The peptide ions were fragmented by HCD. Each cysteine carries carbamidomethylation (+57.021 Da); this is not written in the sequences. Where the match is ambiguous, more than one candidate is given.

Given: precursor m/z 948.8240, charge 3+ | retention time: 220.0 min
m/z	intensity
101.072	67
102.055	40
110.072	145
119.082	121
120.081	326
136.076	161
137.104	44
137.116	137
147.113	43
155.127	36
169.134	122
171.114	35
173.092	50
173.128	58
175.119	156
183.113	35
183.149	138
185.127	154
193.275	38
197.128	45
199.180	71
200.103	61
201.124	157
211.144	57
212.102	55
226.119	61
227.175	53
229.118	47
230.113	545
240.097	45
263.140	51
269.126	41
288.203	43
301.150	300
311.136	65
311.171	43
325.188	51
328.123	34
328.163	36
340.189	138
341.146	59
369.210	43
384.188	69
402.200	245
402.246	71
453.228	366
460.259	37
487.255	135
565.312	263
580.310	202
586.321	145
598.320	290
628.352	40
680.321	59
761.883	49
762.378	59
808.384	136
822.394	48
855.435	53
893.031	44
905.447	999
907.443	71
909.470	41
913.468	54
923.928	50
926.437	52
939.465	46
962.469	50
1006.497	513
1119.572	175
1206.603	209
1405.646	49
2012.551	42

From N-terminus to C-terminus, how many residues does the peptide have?
It has 25 residues.

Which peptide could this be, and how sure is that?
TQATPVPLEFVQQAQSLTPQDYNLR (almost certain, 99%)

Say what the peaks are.
y1	175.12
y2	288.20
y3	402.25
y4	565.31
y7	905.45
y7 2+	453.23
y8	1006.50
y9	1119.57
y10	1206.60
b2	230.11
b3	301.15
b4	402.20
b6	598.32
b2-H2O	212.10
b4-H2O	384.19
b6-H2O	580.31
int PV-CO	169.13
int AT	173.09
int SL-CO	173.13
int SL-H2O	183.11
int PL-CO	183.15
int PV	197.13
int QA	200.10
int SL	201.12
int PL	211.14
int PQ	226.12
int QQA	328.16
int PLE	340.19
int PQD	341.15
int PLEF	487.26
int PLEFV	586.32
imm. Q	101.07
imm. E	102.06
imm. F	120.08
imm. Y	136.08

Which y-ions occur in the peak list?
y1, y2, y3, y4, y7, y8, y9 and y10.

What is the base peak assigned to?
For m/z 905.447, the assignment is y7: the last 7 residues (PQDYNLR), charge 1+.

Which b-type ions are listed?
b2, b3, b4 and b6.

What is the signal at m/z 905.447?
That peak, m/z 905.447, is y7: the last 7 residues (PQDYNLR), charge 1+.